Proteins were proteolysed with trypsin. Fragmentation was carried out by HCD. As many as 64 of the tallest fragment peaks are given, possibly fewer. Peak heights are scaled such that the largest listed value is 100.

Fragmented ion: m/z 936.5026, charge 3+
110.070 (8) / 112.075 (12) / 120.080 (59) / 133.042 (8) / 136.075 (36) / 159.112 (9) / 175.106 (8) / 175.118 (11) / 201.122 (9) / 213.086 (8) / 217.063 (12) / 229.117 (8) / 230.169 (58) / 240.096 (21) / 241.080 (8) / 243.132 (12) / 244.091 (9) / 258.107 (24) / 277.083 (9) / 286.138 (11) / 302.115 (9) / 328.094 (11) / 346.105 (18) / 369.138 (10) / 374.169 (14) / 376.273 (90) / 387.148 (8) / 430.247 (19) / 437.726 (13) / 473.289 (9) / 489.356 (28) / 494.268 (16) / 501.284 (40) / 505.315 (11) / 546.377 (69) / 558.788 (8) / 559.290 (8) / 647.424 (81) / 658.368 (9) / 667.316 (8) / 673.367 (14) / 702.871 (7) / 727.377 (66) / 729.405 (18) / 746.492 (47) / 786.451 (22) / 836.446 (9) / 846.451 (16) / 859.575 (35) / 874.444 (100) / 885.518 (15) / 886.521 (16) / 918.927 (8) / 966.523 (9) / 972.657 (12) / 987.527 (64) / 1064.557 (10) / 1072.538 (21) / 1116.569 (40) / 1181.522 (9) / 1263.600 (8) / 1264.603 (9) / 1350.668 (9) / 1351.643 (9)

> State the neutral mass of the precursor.
It comes to 2806.486 Da, via (m/z − 1.00728) × 3.

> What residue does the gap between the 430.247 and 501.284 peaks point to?
Observed difference: 71.037. Matching residue: alanine (A). Residue mass: 71.037.

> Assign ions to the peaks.
120.08 (immonium F), 201.12 (int VT), 229.12 (int VE), 230.17 (intact tag), 240.10 (int EQ-H2O), 243.13 (int IE), 258.11 (int EQ), 277.08 (int EM[Oxidation]), 369.14 (int EQE-H2O), 374.17 (int PEF), 376.27 (y1), 387.15 (int EQE), 430.25 (b2), 473.29 (a3), 489.36 (y2), 501.28 (b3), 546.38 (y3), 647.42 (y4), 727.38 (b5), 746.49 (y5), 846.45 (a6), 859.58 (y6), 874.44 (b6), 972.66 (y7), 987.53 (b7), 1116.57 (b8), 1263.60 (b9), 1264.60 (b9 isotope)

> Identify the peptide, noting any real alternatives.
[TMT6plex]-AEAPEFIEM[Oxidation]SVEQEILVTGIK[TMT6plex], probability 0.99

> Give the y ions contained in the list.
y1, y2, y3, y4, y5, y6 and y7.

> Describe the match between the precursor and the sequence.
The calculated m/z is 936.5099, so the error is -7.8 ppm.

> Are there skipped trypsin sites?
None were missed.

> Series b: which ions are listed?
b2, b3, b5, b6, b7, b8 and b9.